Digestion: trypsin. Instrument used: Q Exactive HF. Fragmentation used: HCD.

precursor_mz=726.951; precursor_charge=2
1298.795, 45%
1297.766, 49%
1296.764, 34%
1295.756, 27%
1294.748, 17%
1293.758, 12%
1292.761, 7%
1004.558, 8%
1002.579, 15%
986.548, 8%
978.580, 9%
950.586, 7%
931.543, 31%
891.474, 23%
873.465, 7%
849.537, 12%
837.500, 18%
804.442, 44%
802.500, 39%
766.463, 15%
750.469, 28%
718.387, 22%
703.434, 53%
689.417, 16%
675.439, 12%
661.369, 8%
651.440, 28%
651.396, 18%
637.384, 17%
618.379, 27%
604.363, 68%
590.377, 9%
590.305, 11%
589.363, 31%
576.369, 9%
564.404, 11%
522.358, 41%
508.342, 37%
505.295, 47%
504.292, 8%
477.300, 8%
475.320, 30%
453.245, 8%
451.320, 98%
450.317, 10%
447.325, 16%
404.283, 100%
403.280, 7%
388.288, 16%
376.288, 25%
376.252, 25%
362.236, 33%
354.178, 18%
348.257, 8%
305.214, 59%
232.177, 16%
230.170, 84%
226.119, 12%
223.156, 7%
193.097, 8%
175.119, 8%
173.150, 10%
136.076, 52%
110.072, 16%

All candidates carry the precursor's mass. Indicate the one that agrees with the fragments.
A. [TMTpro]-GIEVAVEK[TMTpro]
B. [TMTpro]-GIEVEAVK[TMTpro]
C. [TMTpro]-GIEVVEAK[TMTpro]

C, i.e. [TMTpro]-GIEVVEAK[TMTpro]. b and y ions matched: 9 for A, 9 for B and 13 for C.

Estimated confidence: confident
Explained peaks: y(1)+ (451.32); y(2)+ (522.36); y(3)+ (651.40); y(4)+ (750.47); y(5)+ (849.54); y(6)+ (978.58); b(1)+ (362.24); b(2)+ (475.32); b(3)+ (604.36); b(4)+ (703.43); b(5)+ (802.50); b(6)+ (931.54); b(7)+ (1002.58); a(2)+ (447.33); a(3)+ (576.37); a(4)+ (675.44); whole tag (305.21)
Likely also present: [TMTpro]-AEIADSIK[TMTpro] (2+, m/z 727.94): b(2)+ (505.30); y(2)+ (564.40); b(3)+ (618.38); y(3)+ (651.44); b(4)+ (689.42); y(4)+ (766.46); b(5)+ (804.44); y(5)+ (837.50); b(6)+ (891.47); y(6)+ (950.59); b(7)+ (1004.56)